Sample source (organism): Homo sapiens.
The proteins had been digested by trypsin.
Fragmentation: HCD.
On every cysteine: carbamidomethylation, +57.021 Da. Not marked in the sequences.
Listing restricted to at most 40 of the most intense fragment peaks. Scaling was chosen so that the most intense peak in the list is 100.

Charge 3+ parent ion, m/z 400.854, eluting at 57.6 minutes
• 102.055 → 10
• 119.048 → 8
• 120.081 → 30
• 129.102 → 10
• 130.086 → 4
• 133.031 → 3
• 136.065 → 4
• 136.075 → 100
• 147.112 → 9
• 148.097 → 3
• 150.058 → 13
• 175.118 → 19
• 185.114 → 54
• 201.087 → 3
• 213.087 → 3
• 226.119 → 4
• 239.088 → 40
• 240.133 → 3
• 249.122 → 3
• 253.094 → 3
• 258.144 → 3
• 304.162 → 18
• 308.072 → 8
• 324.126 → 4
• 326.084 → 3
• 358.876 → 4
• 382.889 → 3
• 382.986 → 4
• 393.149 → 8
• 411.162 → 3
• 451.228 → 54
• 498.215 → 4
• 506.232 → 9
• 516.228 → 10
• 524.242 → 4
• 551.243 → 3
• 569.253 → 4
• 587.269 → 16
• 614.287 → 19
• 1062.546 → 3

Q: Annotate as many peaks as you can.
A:
Imm-E	102.06
Imm-F	120.08
Imm-Y	136.08
y1	175.12
int EA	201.09
y3^2+	226.12
b2-H2O	240.13
b2	258.14
y2	304.16
y3	451.23
b4-H2O	498.22
b4	516.23
b5-H2O	569.25
b5	587.27
y4	614.29

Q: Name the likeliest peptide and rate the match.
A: KEEEAYFER (prob. 99%)